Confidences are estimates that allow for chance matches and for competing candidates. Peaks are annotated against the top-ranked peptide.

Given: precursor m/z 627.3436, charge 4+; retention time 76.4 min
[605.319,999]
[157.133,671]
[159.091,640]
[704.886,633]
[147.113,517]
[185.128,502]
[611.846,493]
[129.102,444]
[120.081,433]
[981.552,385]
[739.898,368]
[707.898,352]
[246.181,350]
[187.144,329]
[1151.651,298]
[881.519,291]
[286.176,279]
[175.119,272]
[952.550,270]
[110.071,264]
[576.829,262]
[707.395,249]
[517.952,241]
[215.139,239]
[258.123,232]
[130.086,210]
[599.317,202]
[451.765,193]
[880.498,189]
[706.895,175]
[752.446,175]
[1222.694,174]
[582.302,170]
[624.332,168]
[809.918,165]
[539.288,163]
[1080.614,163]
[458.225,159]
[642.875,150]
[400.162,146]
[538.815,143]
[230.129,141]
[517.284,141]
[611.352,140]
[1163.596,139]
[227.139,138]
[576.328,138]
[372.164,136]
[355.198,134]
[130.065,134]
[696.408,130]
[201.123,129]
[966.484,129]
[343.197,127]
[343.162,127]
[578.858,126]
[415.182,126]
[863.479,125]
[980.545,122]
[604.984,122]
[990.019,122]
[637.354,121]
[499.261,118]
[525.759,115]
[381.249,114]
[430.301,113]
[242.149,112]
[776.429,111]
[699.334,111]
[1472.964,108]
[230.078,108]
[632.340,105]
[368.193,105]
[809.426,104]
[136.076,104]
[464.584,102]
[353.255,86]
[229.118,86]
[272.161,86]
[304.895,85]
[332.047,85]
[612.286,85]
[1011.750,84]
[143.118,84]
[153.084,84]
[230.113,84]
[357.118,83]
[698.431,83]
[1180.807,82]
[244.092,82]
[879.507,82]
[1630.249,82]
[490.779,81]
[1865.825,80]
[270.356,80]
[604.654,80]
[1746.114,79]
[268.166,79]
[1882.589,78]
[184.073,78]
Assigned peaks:
y1 +K 147.11
y2 +V 246.18
y4 +AI 430.30
y6 +HE 696.41
y8 +GK 881.52
y9 +A 952.55
y10 +Q 1080.61
y11 +A 1151.65
y11^2+ 576.33
y12 +A 1222.69
y12^2+ 611.85
y13^2+ +W 704.89
y18^2+ 990.02
b2 +AL 185.13
b3 +T 286.18
y1-H2O 129.10
y1-NH3 130.09
b3-H2O 268.17
b4-H2O 381.25
b6-H2O 624.33
b9-H2O 966.48
a2 157.13
internal-LDN 343.16
internal-TLQ 343.20
internal-TLQD 458.23
immonium H 110.07
immonium W 159.09
y11^2+ isotope 576.83
Plausible peptides:
1. ALTLQDLDNIWAAQAGKHEAIVK picked at isotope +1 | 0.90
Mods: none | Neutral mass: 2505.345 Da (M+1 peak)

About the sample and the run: Organism: Homo sapiens. Sample conditions: clinical group: histologically normal; time: adult; material: frontal cortex; extract: basic reversed-phase peptide fractionation; method: basic reversed-phase fractionation, LTQ Orbitrap Elite; fraction: 07. The digest was prepared with trypsin. Method used for fragmentation: HCD.